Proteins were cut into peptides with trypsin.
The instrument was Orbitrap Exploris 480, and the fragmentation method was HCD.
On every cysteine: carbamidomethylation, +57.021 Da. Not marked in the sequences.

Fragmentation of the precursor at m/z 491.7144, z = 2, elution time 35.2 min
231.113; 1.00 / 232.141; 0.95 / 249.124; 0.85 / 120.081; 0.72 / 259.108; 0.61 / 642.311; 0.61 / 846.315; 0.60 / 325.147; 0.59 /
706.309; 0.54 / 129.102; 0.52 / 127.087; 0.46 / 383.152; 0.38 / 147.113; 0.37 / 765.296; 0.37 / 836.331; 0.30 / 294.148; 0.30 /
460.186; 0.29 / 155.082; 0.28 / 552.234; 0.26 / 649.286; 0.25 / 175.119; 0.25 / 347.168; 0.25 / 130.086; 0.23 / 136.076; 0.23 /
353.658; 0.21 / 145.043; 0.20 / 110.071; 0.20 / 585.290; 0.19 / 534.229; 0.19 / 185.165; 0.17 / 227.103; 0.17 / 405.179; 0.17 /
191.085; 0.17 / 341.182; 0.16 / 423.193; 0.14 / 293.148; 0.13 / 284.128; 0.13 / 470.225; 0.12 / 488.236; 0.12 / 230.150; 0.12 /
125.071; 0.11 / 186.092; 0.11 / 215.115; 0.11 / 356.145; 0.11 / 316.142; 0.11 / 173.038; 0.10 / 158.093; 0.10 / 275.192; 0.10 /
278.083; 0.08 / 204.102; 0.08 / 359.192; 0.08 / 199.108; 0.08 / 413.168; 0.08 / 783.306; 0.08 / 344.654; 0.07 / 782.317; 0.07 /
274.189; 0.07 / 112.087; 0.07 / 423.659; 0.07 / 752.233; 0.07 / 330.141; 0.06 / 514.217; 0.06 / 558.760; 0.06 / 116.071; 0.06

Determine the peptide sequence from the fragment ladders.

Converting the precursor at m/z 491.7144 (2+) to neutral mass gives 981.414 Da.

y ladder, starting at 19.018 for water plus a proton, read from the C-terminus:
y1 147.113: +128.095 = K
y2 294.148: +147.035 = M(+15.99)
y3 423.193: +129.045 = E
y4 552.234: +129.041 = E
y5 649.286: +97.052 = P
y6 706.309: +57.023 = G
How far from the last y ion to MH+? 276.11 = perhaps E + F (order unknown)

Partial sequence: [gap 276.11]GPEEM(+15.99)K.

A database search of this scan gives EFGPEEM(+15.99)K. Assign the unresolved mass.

276.11 = EF (calculated 276.111)
Calculated mass 981.411 Da; observed 981.414 Da.

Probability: 0.99
Matched peaks:
m/z 120.08: imm(F)
m/z 129.10: y1-H2O+
m/z 130.09: y1-NH3+
m/z 147.11: y1+
m/z 230.15: y2-CH4SO+
m/z 249.12: a2+
m/z 259.11: b2-H2O+
m/z 293.15: y5-CH4SO++
m/z 294.15: y2+
m/z 316.14: y5-H2O++
m/z 325.15: y5++
m/z 344.65: y6-H2O++
m/z 353.66: y6++
m/z 356.15: internal-PEE
m/z 359.19: y3-CH4SO+
m/z 405.18: y3-H2O+
m/z 413.17: internal-GPEE
m/z 423.19: y3+
m/z 488.24: y4-CH4SO+
m/z 534.23: y4-H2O+
m/z 552.23: y4+
m/z 585.29: y5-CH4SO+
m/z 642.31: y6-CH4SO+
m/z 649.29: y5+
m/z 706.31: y6+